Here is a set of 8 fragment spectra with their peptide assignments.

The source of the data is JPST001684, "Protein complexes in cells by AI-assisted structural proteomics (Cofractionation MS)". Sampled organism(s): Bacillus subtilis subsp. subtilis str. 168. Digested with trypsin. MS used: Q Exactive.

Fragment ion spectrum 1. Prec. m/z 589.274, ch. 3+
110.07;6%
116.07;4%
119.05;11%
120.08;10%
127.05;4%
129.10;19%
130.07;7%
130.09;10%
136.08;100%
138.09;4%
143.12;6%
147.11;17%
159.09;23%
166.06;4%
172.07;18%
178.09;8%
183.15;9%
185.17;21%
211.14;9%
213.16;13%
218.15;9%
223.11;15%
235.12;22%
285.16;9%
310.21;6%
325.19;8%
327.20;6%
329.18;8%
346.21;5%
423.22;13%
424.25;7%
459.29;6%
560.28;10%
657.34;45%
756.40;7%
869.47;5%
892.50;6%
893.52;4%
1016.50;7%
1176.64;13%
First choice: YSTDDEWLVPHFEK - 0.90
Modifications: none | Taxon: Bacillus subtilis
Fragment assignments:
147.11  y1
423.22  y3
560.28  y4
657.34  y5
756.40  y6
869.47  y7
129.10  y1-H2O
130.09  y1-NH3
223.11  a2
185.17  internal LV-CO
213.16  internal LV
235.12  internal PH
310.21  internal LVP
110.07  immonium H
120.08  immonium F
136.08  immonium Y
159.09  immonium W

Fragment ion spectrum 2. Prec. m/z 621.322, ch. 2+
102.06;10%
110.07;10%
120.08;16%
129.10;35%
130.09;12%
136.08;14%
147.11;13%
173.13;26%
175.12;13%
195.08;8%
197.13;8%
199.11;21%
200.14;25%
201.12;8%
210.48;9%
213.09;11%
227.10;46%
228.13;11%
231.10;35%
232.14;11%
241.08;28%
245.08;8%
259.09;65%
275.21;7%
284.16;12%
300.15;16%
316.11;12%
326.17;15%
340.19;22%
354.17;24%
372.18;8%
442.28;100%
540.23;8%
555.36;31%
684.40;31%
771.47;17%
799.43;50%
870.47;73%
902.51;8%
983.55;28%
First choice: EEIADEIPIGR - 0.99
Modifications: none | Taxon: Bacillus subtilis
Fragment assignments:
175.12  y1
232.14  y2
442.28  y4
555.36  y5
684.40  y6
799.43  y7
870.47  y8
983.55  y9
259.09  b2
372.18  b3
241.08  b2-H2O
354.17  b3-H2O
540.23  b5-H2O
102.06  a1
231.10  a2
245.08  internal DE
316.11  internal ADE
340.19  internal EIP

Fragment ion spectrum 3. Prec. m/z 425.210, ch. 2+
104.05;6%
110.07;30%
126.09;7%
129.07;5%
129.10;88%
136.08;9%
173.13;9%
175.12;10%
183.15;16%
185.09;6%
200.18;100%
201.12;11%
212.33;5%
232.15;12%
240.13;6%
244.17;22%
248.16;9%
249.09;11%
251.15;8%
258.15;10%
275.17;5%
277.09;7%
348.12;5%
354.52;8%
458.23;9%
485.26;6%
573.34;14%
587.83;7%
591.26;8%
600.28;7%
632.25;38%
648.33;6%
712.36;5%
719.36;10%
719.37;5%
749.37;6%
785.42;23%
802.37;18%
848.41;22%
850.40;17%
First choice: M(+15.99)EAQVQK - 0.90
Modifications: oxidation on M1 | Taxon: Bacillus subtilis
Fragment assignments:
275.17  y2
573.34  y5
277.09  b2
348.12  b3
129.10  y1-H2O
258.15  y2-NH3
485.26  y4-NH3
249.09  a2
104.05  immonium M

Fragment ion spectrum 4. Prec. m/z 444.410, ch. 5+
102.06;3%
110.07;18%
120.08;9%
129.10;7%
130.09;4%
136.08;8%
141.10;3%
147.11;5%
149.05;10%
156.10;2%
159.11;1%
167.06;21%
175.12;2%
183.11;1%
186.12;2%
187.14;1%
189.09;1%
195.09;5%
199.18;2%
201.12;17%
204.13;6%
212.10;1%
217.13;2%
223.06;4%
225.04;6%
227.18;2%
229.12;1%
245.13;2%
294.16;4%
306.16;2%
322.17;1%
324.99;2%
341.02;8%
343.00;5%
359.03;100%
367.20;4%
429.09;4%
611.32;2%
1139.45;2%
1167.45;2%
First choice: DIAFHSM[+15.9949]C[+71.0371]EHHLVPFYGK - 0.90
Taxon: Bacillus subtilis
Fragment assignments:
147.11  y1
204.13  y2
367.20  y3
611.32  y5
306.16  y5²⁺
229.12  b2
129.10  y1-H2O
130.09  y1-NH3
186.12  y2-H2O
201.12  a2
102.06  immonium E
110.07  immonium H
120.08  immonium F
136.08  immonium Y

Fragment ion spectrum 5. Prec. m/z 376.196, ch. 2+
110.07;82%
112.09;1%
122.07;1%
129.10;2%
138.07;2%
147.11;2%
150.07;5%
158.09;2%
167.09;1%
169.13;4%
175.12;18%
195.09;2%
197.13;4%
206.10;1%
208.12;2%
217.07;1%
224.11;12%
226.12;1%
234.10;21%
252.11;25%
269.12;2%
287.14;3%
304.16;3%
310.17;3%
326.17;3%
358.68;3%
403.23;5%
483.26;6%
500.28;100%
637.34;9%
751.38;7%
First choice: GGHPVER - 0.99
Modifications: none | Taxon: Bacillus subtilis
Fragment assignments:
175.12  y1
304.16  y2
403.23  y3
500.28  y4
637.34  y5
252.11  b3
158.09  y1-NH3
287.14  y2-NH3
483.26  y4-NH3
310.17  y5-H2O²⁺
234.10  b3-H2O
224.11  a3
167.09  internal GH-CO
169.13  internal PV-CO
195.09  internal GH
197.13  internal PV
326.17  internal PVE
110.07  immonium H
112.09  immonium R-NH3

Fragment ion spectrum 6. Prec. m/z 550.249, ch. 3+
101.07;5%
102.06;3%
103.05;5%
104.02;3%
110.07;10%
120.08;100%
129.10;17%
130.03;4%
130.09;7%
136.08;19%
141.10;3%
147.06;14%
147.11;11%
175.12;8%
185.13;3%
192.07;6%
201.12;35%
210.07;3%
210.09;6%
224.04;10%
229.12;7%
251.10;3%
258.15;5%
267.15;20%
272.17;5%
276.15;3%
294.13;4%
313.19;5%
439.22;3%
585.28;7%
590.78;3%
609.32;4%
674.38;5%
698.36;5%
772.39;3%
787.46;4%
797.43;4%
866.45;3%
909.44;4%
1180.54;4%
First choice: FFC[+71.0371]PC[+71.0371]HYGLYEK - 0.90
Taxon: Bacillus subtilis
Fragment assignments:
147.11  y1
276.15  y2
439.22  y3
609.32  y5
772.39  y6
909.44  y7
1180.54  y9
590.78  y9²⁺
129.10  y1-H2O
130.09  y1-NH3
258.15  y2-H2O
267.15  a2
102.06  immonium E
110.07  immonium H
120.08  immonium F
136.08  immonium Y

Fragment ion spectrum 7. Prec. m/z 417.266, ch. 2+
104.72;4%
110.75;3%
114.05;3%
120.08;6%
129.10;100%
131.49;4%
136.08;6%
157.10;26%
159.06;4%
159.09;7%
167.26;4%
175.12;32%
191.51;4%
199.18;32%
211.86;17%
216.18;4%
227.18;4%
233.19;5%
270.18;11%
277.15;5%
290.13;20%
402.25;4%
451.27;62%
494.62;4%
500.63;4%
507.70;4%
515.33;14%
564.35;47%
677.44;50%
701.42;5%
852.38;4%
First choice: GVLLYLR - 0.95
Modifications: none | Taxon: Bacillus subtilis
Fragment assignments:
175.12  y1
451.27  y3
564.35  y4
677.44  y5
157.10  b2
270.18  b3
129.10  a2
199.18  internal LL-CO
227.18  internal LL
277.15  internal LY
136.08  immonium Y

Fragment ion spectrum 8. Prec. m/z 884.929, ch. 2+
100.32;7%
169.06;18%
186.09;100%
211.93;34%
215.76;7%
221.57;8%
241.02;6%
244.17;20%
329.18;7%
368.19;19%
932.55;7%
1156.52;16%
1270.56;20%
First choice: GQISINGNETYFSNPK - 0.90
Modifications: none | Taxon: Bacillus subtilis
Fragment assignments:
244.17  y2
1156.52  y10
1270.56  y11
186.09  b2
169.06  b2-NH3
368.19  b4-H2O
329.18  internal QIS